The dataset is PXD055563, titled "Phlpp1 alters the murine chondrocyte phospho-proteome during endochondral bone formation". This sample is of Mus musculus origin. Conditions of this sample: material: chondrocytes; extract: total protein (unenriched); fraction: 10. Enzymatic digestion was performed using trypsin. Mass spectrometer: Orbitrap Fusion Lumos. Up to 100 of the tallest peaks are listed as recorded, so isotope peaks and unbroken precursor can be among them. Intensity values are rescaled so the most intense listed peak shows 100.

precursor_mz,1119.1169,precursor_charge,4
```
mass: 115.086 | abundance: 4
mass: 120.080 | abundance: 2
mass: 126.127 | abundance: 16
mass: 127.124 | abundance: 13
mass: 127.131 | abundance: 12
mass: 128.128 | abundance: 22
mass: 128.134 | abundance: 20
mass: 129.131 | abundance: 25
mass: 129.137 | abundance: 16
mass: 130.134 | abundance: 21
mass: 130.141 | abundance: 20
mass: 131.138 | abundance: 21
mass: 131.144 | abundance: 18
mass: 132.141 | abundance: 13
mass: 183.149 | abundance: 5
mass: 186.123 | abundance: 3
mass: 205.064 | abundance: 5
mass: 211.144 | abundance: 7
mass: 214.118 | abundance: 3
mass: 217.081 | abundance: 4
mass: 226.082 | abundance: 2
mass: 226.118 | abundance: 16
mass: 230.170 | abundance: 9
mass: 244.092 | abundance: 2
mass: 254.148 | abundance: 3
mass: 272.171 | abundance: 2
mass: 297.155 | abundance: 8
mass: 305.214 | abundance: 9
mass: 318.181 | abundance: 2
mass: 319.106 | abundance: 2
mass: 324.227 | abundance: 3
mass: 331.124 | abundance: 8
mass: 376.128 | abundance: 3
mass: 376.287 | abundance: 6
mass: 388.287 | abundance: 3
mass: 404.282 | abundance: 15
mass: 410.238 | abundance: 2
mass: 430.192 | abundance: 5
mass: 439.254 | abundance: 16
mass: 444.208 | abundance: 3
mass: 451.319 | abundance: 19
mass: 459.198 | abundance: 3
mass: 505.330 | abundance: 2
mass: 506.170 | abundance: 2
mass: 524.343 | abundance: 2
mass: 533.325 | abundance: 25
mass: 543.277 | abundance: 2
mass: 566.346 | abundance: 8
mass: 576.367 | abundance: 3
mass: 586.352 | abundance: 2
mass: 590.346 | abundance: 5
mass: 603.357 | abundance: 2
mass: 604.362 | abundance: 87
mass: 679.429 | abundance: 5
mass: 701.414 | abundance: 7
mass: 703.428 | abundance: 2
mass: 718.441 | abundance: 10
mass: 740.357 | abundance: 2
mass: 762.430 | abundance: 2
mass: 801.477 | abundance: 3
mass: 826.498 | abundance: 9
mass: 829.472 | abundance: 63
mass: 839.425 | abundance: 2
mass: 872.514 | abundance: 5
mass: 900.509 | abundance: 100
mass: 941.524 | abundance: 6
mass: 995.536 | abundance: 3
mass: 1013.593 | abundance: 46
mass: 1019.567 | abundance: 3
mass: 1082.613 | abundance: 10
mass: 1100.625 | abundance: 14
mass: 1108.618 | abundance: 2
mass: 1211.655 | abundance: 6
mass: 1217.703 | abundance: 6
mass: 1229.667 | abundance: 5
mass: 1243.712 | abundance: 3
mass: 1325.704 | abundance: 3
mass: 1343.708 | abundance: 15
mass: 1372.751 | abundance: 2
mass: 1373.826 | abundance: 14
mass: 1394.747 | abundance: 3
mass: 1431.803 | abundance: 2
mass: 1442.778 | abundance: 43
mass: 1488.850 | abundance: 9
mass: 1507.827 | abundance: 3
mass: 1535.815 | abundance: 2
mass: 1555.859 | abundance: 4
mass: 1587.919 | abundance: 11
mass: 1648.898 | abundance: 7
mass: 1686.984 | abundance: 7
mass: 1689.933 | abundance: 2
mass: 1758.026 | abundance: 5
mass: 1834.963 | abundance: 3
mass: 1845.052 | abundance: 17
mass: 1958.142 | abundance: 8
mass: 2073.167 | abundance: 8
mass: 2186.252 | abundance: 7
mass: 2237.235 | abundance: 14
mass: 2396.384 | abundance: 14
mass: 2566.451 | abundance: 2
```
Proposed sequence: (+304.21)-VEAPQALSENVLFGM(+15.99)GNPLLDISAVVDK(+304.21)DFLDK(+304.21) (prob. 0.99)
PTMs: a TMTpro tag on the N-terminus, oxidation on M15, a TMTpro tag on K28 and a TMTpro tag on K33
Elemental formula: C183[13C]21H329N41[15N]6O61S
Calculated monoisotopic mass: 4472.4334 Da
Precursor mass error: +1.1 ppm
Cleavages seen: 27 of 32
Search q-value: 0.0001
From protein: Adenosine kinase (Adk, P55264)
Taxon: Mus musculus
Order not fixed by the main ion series: F13-N17, P18-L19
Identified fragments: imm F = 120.08, tag reporter = 126.13, tag reporter = 127.12, tag reporter = 127.13, tag reporter = 128.13, tag reporter = 128.13, tag reporter = 129.13, tag reporter = 129.14, tag reporter = 130.13, tag reporter = 130.14, tag reporter = 131.14, tag reporter = 131.14, tag reporter = 132.14, int. PL-CO = 183.15, int. NV-CO = 186.12, int. GM(+15.99) = 205.06, int. PL = 211.14, int. NV = 214.12, int. SE = 217.08, int. EN-H2O = 226.08, int. PQ = 226.12, int. EN = 244.09, int. APQ = 297.16, tag ion = 305.21, int. LFG = 318.18, int. M(+15.99)GN = 319.11, int. PLL = 324.23, int. SEN = 331.12, int. GM(+15.99)GN = 376.13, a1 = 376.29, b1 = 404.28, int. PQAL = 410.24, int. SENV = 430.19, int. PLLD = 439.25, int. LSEN = 444.21, y1 = 451.32, a2 = 505.33, b2 = 533.33, y2 = 566.35, a3 = 576.37, b3-H2O = 586.35, b3 = 604.36, y3 = 679.43, b4 = 701.41, int. VDK(+304.21)D = 762.43, a5 = 801.48, y4 = 826.50, b5 = 829.47, a6 = 872.51, b6 = 900.51, y5 = 941.52, b7 = 1013.59, b8-H2O = 1082.61, b8 = 1100.63, b9-H2O = 1211.66, b9 = 1229.67, b10-H2O = 1325.70, b10 = 1343.71, y6 = 1373.83, b11 = 1442.78, y7 = 1488.85, y22-NH3^2 = 1507.83, b12 = 1555.86, y8 = 1587.92, y9 = 1686.98, y10 = 1758.03, y11 = 1845.05, y12 = 1958.14, y13 = 2073.17, y14 = 2186.25, y16 = 2396.38